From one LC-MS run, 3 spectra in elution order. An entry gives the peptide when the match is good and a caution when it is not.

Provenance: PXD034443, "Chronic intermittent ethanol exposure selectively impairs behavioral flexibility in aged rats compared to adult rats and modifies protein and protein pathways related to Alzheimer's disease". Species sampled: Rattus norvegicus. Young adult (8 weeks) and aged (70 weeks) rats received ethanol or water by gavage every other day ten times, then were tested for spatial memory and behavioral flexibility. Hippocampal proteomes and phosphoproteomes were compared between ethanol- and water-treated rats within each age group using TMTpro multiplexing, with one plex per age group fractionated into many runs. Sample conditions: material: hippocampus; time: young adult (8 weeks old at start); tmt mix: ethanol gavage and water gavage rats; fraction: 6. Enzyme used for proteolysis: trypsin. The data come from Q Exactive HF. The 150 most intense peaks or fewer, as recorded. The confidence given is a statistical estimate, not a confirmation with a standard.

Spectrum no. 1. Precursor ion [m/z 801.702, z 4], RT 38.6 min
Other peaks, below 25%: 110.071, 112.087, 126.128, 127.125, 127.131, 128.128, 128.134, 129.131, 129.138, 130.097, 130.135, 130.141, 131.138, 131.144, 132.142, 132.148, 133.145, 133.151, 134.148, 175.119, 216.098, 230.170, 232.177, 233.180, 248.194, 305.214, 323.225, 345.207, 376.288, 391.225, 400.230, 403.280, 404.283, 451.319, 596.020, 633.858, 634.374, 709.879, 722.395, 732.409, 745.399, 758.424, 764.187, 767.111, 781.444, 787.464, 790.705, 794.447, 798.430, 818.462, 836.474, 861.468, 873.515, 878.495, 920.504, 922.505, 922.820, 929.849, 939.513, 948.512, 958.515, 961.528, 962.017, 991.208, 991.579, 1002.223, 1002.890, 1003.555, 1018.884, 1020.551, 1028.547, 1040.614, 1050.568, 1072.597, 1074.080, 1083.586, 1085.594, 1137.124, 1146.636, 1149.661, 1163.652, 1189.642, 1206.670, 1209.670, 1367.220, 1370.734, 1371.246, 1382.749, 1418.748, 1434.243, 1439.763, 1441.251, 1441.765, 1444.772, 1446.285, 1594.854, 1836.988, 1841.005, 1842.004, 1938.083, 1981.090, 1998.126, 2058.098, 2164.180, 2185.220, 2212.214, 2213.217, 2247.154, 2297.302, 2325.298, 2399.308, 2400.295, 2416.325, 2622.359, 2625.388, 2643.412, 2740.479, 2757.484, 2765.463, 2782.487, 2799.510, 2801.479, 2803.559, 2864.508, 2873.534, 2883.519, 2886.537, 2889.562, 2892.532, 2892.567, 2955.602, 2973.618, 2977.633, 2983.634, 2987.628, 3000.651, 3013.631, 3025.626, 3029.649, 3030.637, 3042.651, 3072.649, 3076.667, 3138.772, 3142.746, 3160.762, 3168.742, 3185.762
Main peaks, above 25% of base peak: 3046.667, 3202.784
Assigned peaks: y1 (175.119); y3 (400.230); y6 (781.444); y6^2 (391.225); y7 (878.495); y8 (991.579); y10 (1206.670); y12 (1418.748); y12^2 (709.879); y14 (1938.083); y16 (2164.180); b1 (404.283); b5 (787.464); b7 (1040.614); b9^2 (633.858); b11^3 (596.020); b13 (1998.126); b16^2 (1163.652); y7-NH3 (861.468); y10-NH3 (1189.642); y16-NH3^2 (1074.080); y18-H2O (2399.308); y22-H2O (2782.487); b13-NH3 (1981.090); a1 (376.288); imm(R-NH3) (112.087); intact tag (305.214); reporter ion (126.128); reporter ion (127.125); reporter ion (127.131); reporter ion (128.128); reporter ion (128.134); reporter ion (129.131); reporter ion (129.138); reporter ion (130.135); reporter ion (130.141); reporter ion (131.138); reporter ion (131.144); reporter ion (132.142); reporter ion (132.148); reporter ion (133.145); reporter ion (133.151); reporter ion (134.148); y18-H2O isotope (2400.295)
Proposed peptide: (+304.21)-VPASQPRPESK(+304.21)PDSQIPPQRPQR (prob. 60%)

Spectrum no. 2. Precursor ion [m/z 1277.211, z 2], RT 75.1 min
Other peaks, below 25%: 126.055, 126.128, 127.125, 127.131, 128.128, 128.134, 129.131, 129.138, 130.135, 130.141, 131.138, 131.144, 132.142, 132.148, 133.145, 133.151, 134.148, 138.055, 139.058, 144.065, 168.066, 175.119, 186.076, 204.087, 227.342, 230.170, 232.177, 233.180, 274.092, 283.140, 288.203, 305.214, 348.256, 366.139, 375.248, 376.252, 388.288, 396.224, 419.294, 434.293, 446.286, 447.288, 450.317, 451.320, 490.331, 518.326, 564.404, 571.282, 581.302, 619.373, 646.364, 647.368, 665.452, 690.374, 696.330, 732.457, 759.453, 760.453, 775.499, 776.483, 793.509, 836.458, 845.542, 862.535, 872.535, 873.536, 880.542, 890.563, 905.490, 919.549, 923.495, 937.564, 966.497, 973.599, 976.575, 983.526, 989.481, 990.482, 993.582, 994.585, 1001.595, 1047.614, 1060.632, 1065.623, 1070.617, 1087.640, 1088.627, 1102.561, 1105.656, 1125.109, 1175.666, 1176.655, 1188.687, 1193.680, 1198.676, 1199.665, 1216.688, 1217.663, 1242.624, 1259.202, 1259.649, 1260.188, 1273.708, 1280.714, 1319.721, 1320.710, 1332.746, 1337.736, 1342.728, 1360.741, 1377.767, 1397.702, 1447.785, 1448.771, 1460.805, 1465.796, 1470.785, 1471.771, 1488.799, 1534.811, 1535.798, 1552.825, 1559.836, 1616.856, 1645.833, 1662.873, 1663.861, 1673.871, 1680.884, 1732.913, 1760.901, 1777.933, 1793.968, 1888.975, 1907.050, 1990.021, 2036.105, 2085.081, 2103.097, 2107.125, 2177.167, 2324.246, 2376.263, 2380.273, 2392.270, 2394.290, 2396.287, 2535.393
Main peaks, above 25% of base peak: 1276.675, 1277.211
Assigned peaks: y1 (451.320); y2 (564.404); y3 (665.452); y4 (793.509); y5 (880.542); y6 (937.564); y7 (994.585); y8 (1065.623); y9 (1193.680); y10 (1280.714); y11 (1337.736); y12 (1465.796); y13 (1552.825); y14 (1680.884); y15 (1793.968); y16 (1907.050); y17 (2036.105); y18 (2107.125); b1 (376.252); b2 (447.288); b3 (518.326); b4 (647.368); b5 (760.453); b6 (873.536); b7 (1001.595); b8 (1088.627); b9 (1216.688); b10 (1273.708); b11 (1360.741); b12 (1488.799); b13 (1559.836); b14 (1616.856); b15 (1673.871); b16 (1760.901); b17 (1888.975); b18 (1990.021); b19 (2103.097); y1-NH3 (434.293); y4-H2O (775.499); y4-NH3 (776.483); y5-H2O (862.535); y6-H2O (919.549); y7-H2O (976.575); y8-H2O (1047.614); y9-H2O (1175.666); y9-NH3 (1176.655); y11-H2O (1319.721); y12-H2O (1447.785); y12-NH3 (1448.771); y13-H2O (1534.811); y14-H2O (1662.873); y14-NH3 (1663.861); b8-H2O (1070.617); b9-H2O (1198.676); b11-H2O (1342.728); b12-H2O (1470.785); b19-H2O (2085.081); a1 (348.256); a2 (419.294); a3 (490.331); a4 (619.373); a5 (732.457); a6 (845.542); a7 (973.599); a8 (1060.632); a9 (1188.687); a11 (1332.746); a12 (1460.805); a16 (1732.913); precursor^2 (1277.211); intact tag (305.214); reporter ion (126.128); reporter ion (127.125); reporter ion (127.131); reporter ion (128.128); reporter ion (128.134); reporter ion (129.131); reporter ion (129.138); reporter ion (130.135); reporter ion (130.141); reporter ion (131.138); reporter ion (131.144); reporter ion (132.142); reporter ion (132.148); reporter ion (133.145); reporter ion (133.151); reporter ion (134.148)
Proposed peptide: (+304.21)-AAAELLQSQGSQAGGSQTLK(+304.21) (prob. 99%)

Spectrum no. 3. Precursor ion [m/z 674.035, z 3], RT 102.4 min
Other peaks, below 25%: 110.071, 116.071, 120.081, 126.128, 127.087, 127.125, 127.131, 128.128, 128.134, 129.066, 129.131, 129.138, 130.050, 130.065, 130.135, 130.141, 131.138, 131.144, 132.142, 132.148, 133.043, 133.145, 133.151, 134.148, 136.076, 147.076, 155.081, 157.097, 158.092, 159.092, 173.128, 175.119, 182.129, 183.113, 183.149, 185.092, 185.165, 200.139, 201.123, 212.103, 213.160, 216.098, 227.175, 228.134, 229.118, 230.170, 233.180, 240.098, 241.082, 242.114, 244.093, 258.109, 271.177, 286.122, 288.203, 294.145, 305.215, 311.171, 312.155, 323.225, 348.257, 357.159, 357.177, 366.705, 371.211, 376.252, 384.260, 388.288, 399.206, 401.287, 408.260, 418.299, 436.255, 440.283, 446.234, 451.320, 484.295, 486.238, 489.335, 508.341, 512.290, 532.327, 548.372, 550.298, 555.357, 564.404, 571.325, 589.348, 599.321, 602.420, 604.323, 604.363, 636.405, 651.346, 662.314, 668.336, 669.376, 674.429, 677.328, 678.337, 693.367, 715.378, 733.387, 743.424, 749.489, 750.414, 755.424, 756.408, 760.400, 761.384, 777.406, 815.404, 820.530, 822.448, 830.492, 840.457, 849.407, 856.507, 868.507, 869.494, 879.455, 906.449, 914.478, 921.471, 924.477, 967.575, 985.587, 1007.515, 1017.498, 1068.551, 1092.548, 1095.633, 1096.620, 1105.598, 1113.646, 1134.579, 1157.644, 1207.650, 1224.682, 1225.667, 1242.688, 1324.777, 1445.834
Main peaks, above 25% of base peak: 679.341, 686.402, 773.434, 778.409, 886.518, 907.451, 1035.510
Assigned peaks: y1 (175.119); y2 (288.203); y3 (401.287); y4 (532.327); y5 (589.348); y6 (686.402); y7 (773.434); y8 (886.518); y9 (985.587); y10 (1113.646); y11 (1242.688); b1 (436.255); b2 (550.298); b3 (679.341); b4 (778.409); b5 (907.451); b6 (1035.510); b7 (1134.579); y1-NH3 (158.092); y2-NH3 (271.177); y3-NH3 (384.260); y6-NH3 (669.376); y7-H2O (755.424); y7-NH3 (756.408); y8-H2O (868.507); y8-NH3 (869.494); y9-H2O (967.575); y9-H2O^2 (484.295); y10-H2O (1095.633); y10-NH3 (1096.620); y11-H2O (1224.682); y11-NH3 (1225.667); b3-NH3 (662.314); b4-H2O (760.400); b4-NH3 (761.384); b6-H2O (1017.498); a1 (408.260); a3 (651.346); a4 (750.414); a5 (879.455); a6 (1007.515); internal PG-CO (127.087); internal PG (155.081); internal SP-CO (157.097); internal LS-CO (173.128); internal LS-H2O (183.113); internal SP (185.092); internal VL-CO (185.165); internal QV-CO (200.139); internal LS (201.123); internal VL (213.160); internal NE-CO (216.098); internal LL (227.175); internal QV (228.134); internal EV (229.118); internal EQ-H2O (240.098); internal SPG (242.114); internal NE (244.093); internal EQ (258.109); internal PGM (286.122); internal VEQ (357.177); internal PGML (399.206); internal PGMLL (512.290); intact tag (305.215); reporter ion (126.128); reporter ion (127.125); reporter ion (127.131); reporter ion (128.128); reporter ion (128.134); reporter ion (129.131); reporter ion (129.138); reporter ion (130.135); reporter ion (130.141); reporter ion (131.138); reporter ion (131.144); reporter ion (132.142); reporter ion (132.148); reporter ion (133.145); reporter ion (133.151); reporter ion (134.148)
Proposed peptide: (+304.21)-MNEVEQVLSPGMLLR (prob. 99%)